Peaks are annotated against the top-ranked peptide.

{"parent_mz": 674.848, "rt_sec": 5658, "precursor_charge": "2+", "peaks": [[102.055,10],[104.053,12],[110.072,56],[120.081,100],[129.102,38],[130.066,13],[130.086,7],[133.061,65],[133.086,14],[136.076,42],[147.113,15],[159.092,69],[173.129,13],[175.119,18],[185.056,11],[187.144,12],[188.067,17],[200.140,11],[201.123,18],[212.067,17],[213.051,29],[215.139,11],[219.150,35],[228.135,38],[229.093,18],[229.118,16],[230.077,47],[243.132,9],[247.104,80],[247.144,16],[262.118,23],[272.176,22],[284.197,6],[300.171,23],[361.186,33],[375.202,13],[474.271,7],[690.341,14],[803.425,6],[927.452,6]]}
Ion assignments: 133.061 y1 +N, 247.104 y2 +N, 247.144 b2 +VF, 361.186 b3 +N, 474.271 b4 +L, 690.341 b6 +TD, 803.425 b7 +L, 229.093 y2-H2O, 230.077 y2-NH3, 219.150 a2, 187.144 LT-CO internal, 200.140 NL-CO internal, 201.123 DL-CO internal, 215.139 LT internal, 228.135 NL internal, 229.118 DL internal, 262.118 FN internal, 272.176 LW-CO internal, 300.171 LW internal, 375.202 FNL internal, 120.081 F immonium, 159.092 W immonium
Peptide: VFNLTDLWINN (secure, 99%)
PTMs: none; Chemical formula: C63H93N15O18; Intensity explained: 67%; Bond coverage: 7 of 10; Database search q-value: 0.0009; Measured neutral mass: 1347.681 Da; Peptide ends: one end was not made by the enzyme; Order not shown by the fragments: V1-F2, T5-D6, W8-I9

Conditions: The sample under study is from Drosophila melanogaster. The protease used was trypsin. Instrument used: Q Exactive. Fragmentation used: HCD.